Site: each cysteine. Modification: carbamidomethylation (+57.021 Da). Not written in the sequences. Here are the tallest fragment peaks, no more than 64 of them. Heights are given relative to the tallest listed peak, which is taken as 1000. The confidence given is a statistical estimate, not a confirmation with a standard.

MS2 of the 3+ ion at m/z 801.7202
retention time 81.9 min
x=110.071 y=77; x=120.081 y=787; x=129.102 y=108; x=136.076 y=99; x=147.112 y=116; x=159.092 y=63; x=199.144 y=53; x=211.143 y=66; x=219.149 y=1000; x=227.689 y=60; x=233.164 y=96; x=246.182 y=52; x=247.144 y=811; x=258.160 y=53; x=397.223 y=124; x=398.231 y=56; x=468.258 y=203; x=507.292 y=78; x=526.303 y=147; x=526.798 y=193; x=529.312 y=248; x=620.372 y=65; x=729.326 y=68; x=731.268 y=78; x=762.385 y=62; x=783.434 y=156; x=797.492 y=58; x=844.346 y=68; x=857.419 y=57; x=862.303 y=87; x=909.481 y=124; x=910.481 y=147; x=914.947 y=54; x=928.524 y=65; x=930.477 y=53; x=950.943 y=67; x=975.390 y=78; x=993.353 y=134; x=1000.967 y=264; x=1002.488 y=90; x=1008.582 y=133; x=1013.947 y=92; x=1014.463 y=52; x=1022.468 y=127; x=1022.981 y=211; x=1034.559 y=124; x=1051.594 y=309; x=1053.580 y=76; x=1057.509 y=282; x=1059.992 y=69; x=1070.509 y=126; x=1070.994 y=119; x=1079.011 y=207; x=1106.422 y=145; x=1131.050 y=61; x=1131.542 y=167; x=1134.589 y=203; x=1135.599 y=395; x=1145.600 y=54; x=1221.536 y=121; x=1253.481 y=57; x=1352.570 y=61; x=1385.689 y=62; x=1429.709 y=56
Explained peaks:
y1 147.11
y2 246.18
y4 507.29
y5 620.37
y6 783.43
y8 1051.59
y8++ 526.30
y16++ 1022.47
y17++ 1079.01
b2 247.14
b10 1221.54
b11 1352.57
y1-H2O 129.10
y8-NH3 1034.56
y16-NH3++ 1013.95
y17-NH3++ 1070.51
b17-NH3++ 1070.99
a2 219.15
H immonium 110.07
F immonium 120.08
Y immonium 136.08
Interpretation: VFITDDFHDMMPK[Carbamyl]YLNFVK, good, 90%
Modifications: carbamylation on K13 | Monoisotopic mass: 2402.1439 Da | Precursor mass error: -2.1 ppm | Explained intensity: 50% | Protein's organism: Homo sapiens

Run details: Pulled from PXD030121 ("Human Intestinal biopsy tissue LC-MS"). Sample species: Homo sapiens. Sample conditions: material: colon biopsy tissue; clinical group: severe ulcerative colitis; treatment: none (no infliximab history). Protease for the digest: trypsin. Which instrument and fragmentation? Orbitrap Exploris 480 and HCD.